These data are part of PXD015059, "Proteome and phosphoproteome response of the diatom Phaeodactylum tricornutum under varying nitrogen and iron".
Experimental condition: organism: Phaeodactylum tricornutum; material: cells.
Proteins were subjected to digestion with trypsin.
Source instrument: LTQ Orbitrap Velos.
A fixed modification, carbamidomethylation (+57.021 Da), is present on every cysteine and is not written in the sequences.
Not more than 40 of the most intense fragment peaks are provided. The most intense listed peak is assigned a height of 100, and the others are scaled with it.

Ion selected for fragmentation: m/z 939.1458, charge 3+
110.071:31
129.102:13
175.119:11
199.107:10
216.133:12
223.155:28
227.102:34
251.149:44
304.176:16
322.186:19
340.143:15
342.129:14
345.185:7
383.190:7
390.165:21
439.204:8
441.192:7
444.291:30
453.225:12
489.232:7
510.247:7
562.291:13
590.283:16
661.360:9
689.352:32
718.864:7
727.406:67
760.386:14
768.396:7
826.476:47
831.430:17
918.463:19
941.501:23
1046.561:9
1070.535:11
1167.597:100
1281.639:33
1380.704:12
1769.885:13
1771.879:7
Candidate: HLAMHVAASKPEYVNPEDVPADVVAR (0.99)
Modifications: none | Molecular formula: C124H195N35O38S | Calculated mass: 2814.4123 Da | Share of listed intensity explained: 91% | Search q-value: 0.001 | Residues whose order the peaks leave open: H1-L2, P11-Y13, P20-D22, V23-A25
Peak labels: 110.071 is imm(H); 175.119 is y1; 199.107 is internal-PE-CO; 216.133 is internal-SK; 223.155 is a2; 227.102 is internal-PE; 251.149 is b2; 304.176 is b3-H2O; 322.186 is b3; 340.143 is internal-AMH; 342.129 is internal-PED; 345.185 is b6++; 383.190 is internal-DVPA; 390.165 is internal-PEY; 444.291 is y4; 453.225 is b4; 489.232 is internal-PEYV; 562.291 is a5; 590.283 is b5; 661.360 is a6; 689.352 is b6; 727.406 is y7; 760.386 is b7; 826.476 is y8; 831.430 is b8; 918.463 is b9; 941.501 is y9; 1046.561 is b10; 1070.535 is y10; 1167.597 is y11; 1281.639 is y12; 1380.704 is y13